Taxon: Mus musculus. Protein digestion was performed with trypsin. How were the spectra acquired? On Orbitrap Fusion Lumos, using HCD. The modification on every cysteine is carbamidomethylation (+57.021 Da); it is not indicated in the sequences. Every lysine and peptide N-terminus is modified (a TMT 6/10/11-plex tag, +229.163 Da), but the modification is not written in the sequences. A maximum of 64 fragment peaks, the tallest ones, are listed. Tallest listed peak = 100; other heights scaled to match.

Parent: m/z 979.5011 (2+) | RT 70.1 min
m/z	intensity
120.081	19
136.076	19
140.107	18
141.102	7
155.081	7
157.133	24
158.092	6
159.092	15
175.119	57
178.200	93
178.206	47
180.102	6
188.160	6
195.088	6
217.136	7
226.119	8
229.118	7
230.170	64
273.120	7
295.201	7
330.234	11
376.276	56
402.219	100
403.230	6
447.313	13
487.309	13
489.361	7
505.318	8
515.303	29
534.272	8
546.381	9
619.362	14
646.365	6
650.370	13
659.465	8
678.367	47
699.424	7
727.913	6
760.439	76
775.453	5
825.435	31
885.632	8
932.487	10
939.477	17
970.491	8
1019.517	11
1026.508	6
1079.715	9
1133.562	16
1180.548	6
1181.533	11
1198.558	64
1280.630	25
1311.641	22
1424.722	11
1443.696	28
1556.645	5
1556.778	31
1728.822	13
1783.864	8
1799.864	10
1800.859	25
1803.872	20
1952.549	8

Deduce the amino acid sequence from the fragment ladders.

Precursor m/z 979.5011, charge 2+, neutral mass 1956.988 Da.

With water plus a proton (19.018) as the starting point, the y ladder from the C-terminus reads:
y1 175.119: +156.101 = R
y3 403.230: +228.111 = perhaps D + L/I, or E + V, or M + P (order unknown)
y4 534.272: +131.042 = M
y6 760.439: +226.167 = tentatively L/I + L/I
y8 932.487: +172.048 = perhaps D + G (order unknown)
y9 1019.517: +87.030 = S
y10 1133.562: +114.045 = N
y11 1280.630: +147.068 = F
y12 1443.696: +163.066 = Y
y13 1556.778: +113.082 = L/I
Step from the last y ion to MH+: 401.22 = perhaps D + G, after taking off the terminal +229.16 (order unknown)

Stepping through the b ions from the N-terminus, beginning from a proton (1.007):
b2 402.219: +401.212 = perhaps D + G, after taking off the terminal +229.16 (order unknown)
b3 515.303: +113.084 = L/I
b4 678.367: +163.064 = Y
b5 825.435: +147.068 = F
b6 939.477: +114.042 = N
b7 1026.508: +87.031 = S
b9 1198.558: +172.050 = perhaps D + G (order unknown)
b10 1311.641: +113.083 = L/I
b11 1424.722: +113.081 = L/I
b? 1783.864: +359.142 = a gap (residues unknown)
Between the last b ion and the whole peptide (MH+ - H2O): 156.12 = R

So far the sequence reads [401.212 Da]LYFNS[172.050 Da]LLM[228.111 Da]R, with masses in place of the unread parts. Read L as L or I.

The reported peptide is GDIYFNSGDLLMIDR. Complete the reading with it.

401.212 = (tmt)-GD (calculated 401.211)
172.050 = GD (calculated 172.048)
228.111 = ID (calculated 228.111)
The whole peptide comes to 1956.982 Da, against 1956.988 measured.

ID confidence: 99%
Peak assignments: 120.081 Imm-F; 136.076 Imm-Y; 158.092 y1-NH3; 175.119 y1; 229.118 internal DI; 230.170 cleaved tag; 273.120 y2-NH3; 402.219 b2; 403.230 y3; 487.309 a3; 515.303 b3; 534.272 y4; 650.370 a4; 678.367 b4; 760.439 y6; 825.435 b5; 932.487 y8; 939.477 b6; 970.491 p-H2O^2; 1019.517 y9; 1026.508 b7; 1133.562 y10; 1180.548 b9-H2O; 1181.533 b9-NH3; 1198.558 b9; 1280.630 y11; 1311.641 b10; 1424.722 b11; 1443.696 y12; 1556.778 y13; 1783.864 b14